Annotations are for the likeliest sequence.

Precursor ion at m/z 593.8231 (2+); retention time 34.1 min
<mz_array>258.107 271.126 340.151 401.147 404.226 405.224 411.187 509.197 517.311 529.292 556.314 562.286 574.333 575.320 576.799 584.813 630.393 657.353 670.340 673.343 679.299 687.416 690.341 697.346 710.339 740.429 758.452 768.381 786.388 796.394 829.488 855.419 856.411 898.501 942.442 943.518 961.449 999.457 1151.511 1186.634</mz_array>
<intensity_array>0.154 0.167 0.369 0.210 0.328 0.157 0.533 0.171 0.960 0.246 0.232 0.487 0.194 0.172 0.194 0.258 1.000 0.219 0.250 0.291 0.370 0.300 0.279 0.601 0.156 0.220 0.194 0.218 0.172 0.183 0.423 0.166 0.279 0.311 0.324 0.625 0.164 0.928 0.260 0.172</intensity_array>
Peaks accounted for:
* 340.151 = b3-H2O
* 404.226 = y4
* 411.187 = b4-H2O
* 517.311 = y5
* 630.393 = y6
* 670.340 = b6
* 758.452 = y7
* 829.488 = y8
* 1186.634 = precursor
What it could be:
- ELDAQLITGAR	high, 99%
Modifications: none
Error: -3.1 ppm
Backbone bonds with an ion: 5 of 10
Protein match: Type II secretion pathway protein L (CCNA_00180, A0A0H3C657)
Protein's organism: Caulobacter vibrioides
Neutral mass: 1185.632 Da
Residues whose order the peaks leave open: E1-D3, T8-R11

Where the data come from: Taxon: Caulobacter vibrioides NA1000. Sample details: strain: NA1000; material: whole cells. The protease here was trypsin. Data were collected on timsTOF Pro.